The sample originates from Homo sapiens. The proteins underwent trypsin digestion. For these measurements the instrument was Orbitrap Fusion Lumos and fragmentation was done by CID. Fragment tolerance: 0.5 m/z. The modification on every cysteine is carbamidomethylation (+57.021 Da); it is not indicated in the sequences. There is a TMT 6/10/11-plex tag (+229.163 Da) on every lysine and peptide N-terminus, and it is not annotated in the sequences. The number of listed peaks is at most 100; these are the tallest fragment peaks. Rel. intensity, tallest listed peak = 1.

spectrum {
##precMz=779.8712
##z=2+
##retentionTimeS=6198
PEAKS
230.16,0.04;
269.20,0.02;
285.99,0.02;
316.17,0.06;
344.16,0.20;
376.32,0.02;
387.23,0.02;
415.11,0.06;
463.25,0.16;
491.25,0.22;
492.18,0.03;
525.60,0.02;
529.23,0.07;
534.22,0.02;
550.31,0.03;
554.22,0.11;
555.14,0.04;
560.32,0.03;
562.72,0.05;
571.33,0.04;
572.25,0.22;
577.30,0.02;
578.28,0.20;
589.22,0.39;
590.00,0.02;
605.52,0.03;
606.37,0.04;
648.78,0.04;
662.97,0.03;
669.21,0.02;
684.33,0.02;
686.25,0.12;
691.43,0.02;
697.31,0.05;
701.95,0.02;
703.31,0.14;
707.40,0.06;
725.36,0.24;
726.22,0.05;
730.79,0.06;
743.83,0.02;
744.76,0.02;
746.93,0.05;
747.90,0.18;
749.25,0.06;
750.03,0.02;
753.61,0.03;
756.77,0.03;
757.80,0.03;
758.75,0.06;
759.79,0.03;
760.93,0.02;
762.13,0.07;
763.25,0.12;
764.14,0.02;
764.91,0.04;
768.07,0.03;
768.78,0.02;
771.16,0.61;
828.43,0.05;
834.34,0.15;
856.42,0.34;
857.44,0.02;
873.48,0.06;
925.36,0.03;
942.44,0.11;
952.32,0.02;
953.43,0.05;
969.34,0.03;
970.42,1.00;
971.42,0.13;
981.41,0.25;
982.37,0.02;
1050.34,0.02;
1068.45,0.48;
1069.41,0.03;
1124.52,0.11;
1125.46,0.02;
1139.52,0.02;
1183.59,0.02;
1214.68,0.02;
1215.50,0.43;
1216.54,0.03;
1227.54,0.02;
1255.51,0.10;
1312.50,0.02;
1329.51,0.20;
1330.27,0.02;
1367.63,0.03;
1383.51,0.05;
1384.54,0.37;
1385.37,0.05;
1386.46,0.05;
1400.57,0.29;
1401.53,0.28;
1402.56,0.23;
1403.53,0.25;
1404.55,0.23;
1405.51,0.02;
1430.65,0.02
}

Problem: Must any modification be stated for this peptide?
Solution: No, there is none to report.

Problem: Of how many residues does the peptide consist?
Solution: The peptide is 11 residues long.

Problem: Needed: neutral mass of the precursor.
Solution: Mass (neutral) 1557.728 Da, computed as (m/z − 1.00728) × 2.

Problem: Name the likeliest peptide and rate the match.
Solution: NFSFMNPGMER
Chance of being right: 99%

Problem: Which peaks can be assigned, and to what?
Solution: 316.17 a1, 344.16 b1, 463.25 a2, 491.25 b2, 492.18 y4, 550.31 a3, 560.32 b3-H2O, 571.33 y5-H2O, 572.25 y5-NH3, 578.28 b3, 589.22 y5, 686.25 y6-NH3, 697.31 a4, 703.31 y6, 707.40 b4-H2O, 725.36 b4, 726.22 b4 13C, 771.16 p-H2O++, 828.43 a5, 834.34 y7, 856.42 b5, 857.44 b5 13C, 942.44 a6, 953.43 b6-NH3, 970.42 b6, 971.42 b6 13C, 981.41 y8, 982.37 y8 13C, 1068.45 y9, 1069.41 y9 13C, 1124.52 b8, 1125.46 b8 13C, 1215.50 y10, 1216.54 y10 13C, 1227.54 a9, 1255.51 b9, 1367.63 b10-NH3, 1384.54 b10, 1385.37 b10 13C

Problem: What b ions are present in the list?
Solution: b1, b2, b3, b4, b5, b6, b8, b9 and b10.